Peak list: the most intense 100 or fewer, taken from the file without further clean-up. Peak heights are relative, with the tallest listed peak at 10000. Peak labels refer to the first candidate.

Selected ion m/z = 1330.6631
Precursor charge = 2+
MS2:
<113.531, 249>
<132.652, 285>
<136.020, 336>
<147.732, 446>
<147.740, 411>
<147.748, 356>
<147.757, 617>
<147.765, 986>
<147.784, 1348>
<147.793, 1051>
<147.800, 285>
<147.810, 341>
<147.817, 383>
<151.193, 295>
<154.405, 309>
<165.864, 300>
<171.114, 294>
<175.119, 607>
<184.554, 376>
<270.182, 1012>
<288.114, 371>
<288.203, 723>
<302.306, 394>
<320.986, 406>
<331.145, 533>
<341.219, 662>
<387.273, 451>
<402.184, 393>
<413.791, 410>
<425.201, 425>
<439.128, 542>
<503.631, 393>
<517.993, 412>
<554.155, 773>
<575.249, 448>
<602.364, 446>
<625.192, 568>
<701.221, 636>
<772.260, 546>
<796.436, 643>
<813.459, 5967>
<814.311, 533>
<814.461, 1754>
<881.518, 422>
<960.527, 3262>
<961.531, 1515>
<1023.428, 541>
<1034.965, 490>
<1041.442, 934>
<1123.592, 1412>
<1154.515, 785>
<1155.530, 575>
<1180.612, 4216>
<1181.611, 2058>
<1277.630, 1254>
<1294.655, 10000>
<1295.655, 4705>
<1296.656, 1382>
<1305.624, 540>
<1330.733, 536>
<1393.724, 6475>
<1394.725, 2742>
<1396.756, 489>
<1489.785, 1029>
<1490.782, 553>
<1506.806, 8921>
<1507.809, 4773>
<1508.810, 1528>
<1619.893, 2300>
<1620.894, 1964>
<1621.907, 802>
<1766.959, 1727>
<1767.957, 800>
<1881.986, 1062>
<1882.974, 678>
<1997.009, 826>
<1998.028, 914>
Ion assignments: y1 +R (175.119); y2 +L (288.203); y3 +V (387.273); y5 +SQ (602.364); y7 +PN (813.459); y8 +F (960.527); y9 +Y (1123.592); y10 +G (1180.612); y11 +N (1294.655); y12 +V (1393.724); y13 +L (1506.806); y14 +I (1619.893); y15 +F (1766.959); y16 +D (1881.986); y17 +D (1997.009); b2 +GL (171.114); b3 +V (270.182); b4 +A (341.219); b9 (1041.442); b10 +I (1154.515); y7-NH3 (796.436); y11-NH3 (1277.630); y13-NH3 (1489.785); b9-H2O (1023.428); int(VAC(cam)) (331.145); int(C(cam)YD) (439.128); int(C(cam)YDD) (554.155); y7 13C (814.461); y8 13C (961.531); b10 13C (1155.530); y10 13C (1181.611); y11 13C (1295.655); y11 13C2 (1296.656); y12 13C (1394.725); y13-NH3 13C (1490.782); y13 13C (1507.809); y13 13C2 (1508.810); y14 13C (1620.894); y14 13C2 (1621.907); y15 13C (1767.957); y16 13C (1882.974); y17 13C (1998.028)
Best candidate: GLVAC(cam)YDDFILVNGYFPNSQVLR
Confidence: secure
Molecular formula: C122H182N30O35S
Mass error: +0.4 ppm

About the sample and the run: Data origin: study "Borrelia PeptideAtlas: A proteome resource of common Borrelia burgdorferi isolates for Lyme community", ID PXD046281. Source species: Borreliella burgdorferi. The sample: run type: fraction series; strain: B31-5A4; extract: total proteome, high pH reversed-phase fractionation; fraction: fraction 10.